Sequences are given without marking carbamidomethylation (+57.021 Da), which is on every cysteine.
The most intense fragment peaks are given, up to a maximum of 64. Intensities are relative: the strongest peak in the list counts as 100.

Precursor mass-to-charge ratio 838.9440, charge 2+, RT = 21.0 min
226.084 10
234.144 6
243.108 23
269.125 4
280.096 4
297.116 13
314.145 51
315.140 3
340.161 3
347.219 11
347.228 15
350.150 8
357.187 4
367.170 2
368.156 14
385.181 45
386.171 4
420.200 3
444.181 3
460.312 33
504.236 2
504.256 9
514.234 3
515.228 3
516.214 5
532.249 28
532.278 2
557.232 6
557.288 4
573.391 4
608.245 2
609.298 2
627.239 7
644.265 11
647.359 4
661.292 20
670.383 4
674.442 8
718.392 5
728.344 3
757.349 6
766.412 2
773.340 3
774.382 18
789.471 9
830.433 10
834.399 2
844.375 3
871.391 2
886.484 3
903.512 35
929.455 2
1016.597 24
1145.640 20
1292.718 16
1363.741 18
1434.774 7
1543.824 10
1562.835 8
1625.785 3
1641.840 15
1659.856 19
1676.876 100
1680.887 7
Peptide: NQAAFEINDTLLISK, probability 99%
Formula: C74H121N19O25
Monoisotopic mass: 1675.8781 Da
Mass error: -2.8 ppm
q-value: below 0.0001
Organism: Akkermansia muciniphila
Residues whose order the peaks leave open: S14-K15
Annotated peaks:
- precursor, 1676.876
- b3, 314.145
- b4, 385.181
- y8, 903.512
- y4, 460.312
- b5, 532.249
- y9, 1016.597
- b2, 243.108
- y10, 1145.640
- b6, 661.292
- b7, 774.382
- y12, 1363.741
- y11, 1292.718
- y3, 347.228
- b4-NH3, 368.156
- b3-NH3, 297.116
- b6-NH3, 644.265
- precursor-NH3²⁺, 830.433
- b2-NH3, 226.084
- a5, 504.256
- y7, 789.471
- y6, 674.442
- y14, 1562.835
- y13, 1434.774
- y2, 234.144
- b7-NH3, 757.349
- a4, 357.187
- y5, 573.391
- b5-NH3, 515.228
- b5-H2O, 514.234
- y8-NH3, 886.484
- b4-H2O, 367.170
- b8-NH3, 871.391

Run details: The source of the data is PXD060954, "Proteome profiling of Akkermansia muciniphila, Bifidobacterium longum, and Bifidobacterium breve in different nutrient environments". Source species: Akkermansia muciniphila ATCC BAA-835. Recorded for this sample: strain: ATCC BAA-835; treatment: monoculture; medium: BHI base medium; material: cell pellet; time: 24 h. Protease for the digest: trypsin. Measurements were performed with timsTOF Pro as the instrument.